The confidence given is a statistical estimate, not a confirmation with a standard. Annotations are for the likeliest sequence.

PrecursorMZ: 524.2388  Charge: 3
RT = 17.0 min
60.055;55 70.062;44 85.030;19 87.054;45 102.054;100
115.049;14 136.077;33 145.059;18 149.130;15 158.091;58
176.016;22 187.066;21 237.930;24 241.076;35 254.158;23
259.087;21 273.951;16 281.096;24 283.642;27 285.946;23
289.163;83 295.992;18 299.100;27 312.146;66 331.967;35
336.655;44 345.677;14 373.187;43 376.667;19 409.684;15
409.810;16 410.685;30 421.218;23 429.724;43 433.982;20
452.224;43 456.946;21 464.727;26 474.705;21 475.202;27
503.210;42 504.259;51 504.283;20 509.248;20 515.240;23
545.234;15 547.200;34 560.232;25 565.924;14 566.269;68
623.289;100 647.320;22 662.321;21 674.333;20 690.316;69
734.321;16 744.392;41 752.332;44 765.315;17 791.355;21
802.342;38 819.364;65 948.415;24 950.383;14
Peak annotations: [(289.163, "y3 +GGR"), (452.224, "y4 +Y"), (509.248, "y5 +G"), (566.269, "y6 +G"), (283.642, "y6++"), (623.289, "y7 +G"), (312.146, "y7++"), (752.332, "y8 +E"), (376.667, "y8++"), (254.158, "b2 +RP"), (504.259, "b4 +SY"), (690.316, "b6 +GE"), (819.364, "b7 +E"), (948.415, "b8 +E"), (474.705, "b8++"), (503.210, "b9++ +G"), (560.232, "b11++ +GG"), (158.091, "y1-NH3"), (734.321, "y8-H2O"), (336.655, "b6-H2O++"), (802.342, "b7-NH3"), (662.321, "a6"), (87.054, "int(GG-CO)"), (115.049, "int(GG)"), (102.054, "immonium E"), (136.077, "immonium Y")]
Peptide: RPSYGEEEGGGYGGR
P(correct): 99%
Other candidates: n/a
Modified residues: none | Molecular formula: C65H95N21O25 | Calculated mass: 1569.6808 Da | Precursor error: +8.8 ppm | Matched intensity: 55% | Cleavages seen: 9 of 14 | From protein: Pro-resilin (L484_013569, W9QPR4) | Observed mass: 1569.695 Da

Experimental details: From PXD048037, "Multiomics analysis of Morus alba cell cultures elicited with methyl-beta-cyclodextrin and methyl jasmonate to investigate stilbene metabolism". organism=Morus alba. Sample details: material: suspension culture cells; extract: total protein, phenol extraction, tryptic digest. The proteins underwent trypsin digestion. Acquisition: CID on 6550 iFunnel Q-TOF LC/MS.